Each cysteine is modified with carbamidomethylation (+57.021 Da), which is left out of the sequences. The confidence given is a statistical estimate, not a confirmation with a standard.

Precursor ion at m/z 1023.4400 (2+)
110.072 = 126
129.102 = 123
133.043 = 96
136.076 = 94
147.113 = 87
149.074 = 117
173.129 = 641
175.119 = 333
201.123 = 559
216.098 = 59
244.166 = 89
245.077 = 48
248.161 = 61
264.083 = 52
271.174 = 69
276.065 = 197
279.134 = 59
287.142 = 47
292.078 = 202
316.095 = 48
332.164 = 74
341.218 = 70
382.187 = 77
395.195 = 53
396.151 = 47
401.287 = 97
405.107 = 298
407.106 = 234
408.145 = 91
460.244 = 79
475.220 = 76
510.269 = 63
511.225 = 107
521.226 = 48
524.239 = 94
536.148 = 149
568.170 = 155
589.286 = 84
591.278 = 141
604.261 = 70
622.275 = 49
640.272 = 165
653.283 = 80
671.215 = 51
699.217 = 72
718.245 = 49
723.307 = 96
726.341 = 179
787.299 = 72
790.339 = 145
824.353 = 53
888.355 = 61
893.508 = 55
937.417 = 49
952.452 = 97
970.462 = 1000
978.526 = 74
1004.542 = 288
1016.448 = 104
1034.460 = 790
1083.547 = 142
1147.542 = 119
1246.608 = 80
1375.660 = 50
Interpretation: TVMCDEYIPFHEEM[+15.9949]TK (0.99)
PTMs: oxidation on M14
Theoretical neutral mass: 2044.8580 Da
Precursor mass error: +3.6 ppm
Explained intensity: 67%
Protein match: SFRICE_001989 (SFRICE_001989, A0A2H1V1X4)
Protein positions: 85-100
Order not fixed by the main ion series: T1-V2, C4-Y7
Ions assigned: 110.07 [imm(H)]; 129.10 [y1-H2O]; 133.04 [imm(C(cam))]; 136.08 [imm(Y)]; 147.11 [y1]; 173.13 [a2]; 201.12 [b2]; 248.16 [y2]; 332.16 [b3]; 382.19 [int. PFH]; 395.20 [y3]; 396.15 [int. HEE]; 405.11 [int. CDE]; 407.11 [int. MCD]; 460.24 [y4-CH4SO]; 521.23 [int. DEYI]; 524.24 [y4]; 536.15 [int. MCDE]; 568.17 [int. CDEY]; 589.29 [y5-CH4SO]; 640.27 [int. PFHEE]; 653.28 [y5]; 726.34 [y6-CH4SO]; 790.34 [y6]; 937.42 [y7]; 970.46 [y8-CH4SO]; 1016.45 [y8-H2O]; 1034.46 [y8]; 1083.55 [y9-CH4SO]; 1147.54 [y9]; 1246.61 [y10-CH4SO]; 1375.66 [y11-CH4SO]

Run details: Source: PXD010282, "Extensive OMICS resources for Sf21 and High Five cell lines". Species listed for the study: Spodoptera frugiperda and Trichoplusia ni. Sample details: strain: Sf21; material: cells; extract: tryptic peptides, high pH reversed-phase prefractionated; method: MaxQuant Andromeda peak list, HCD FTMS. Digestion of the proteins employed trypsin. Fragments with a clear isotope pattern were recalculated as singly charged ions.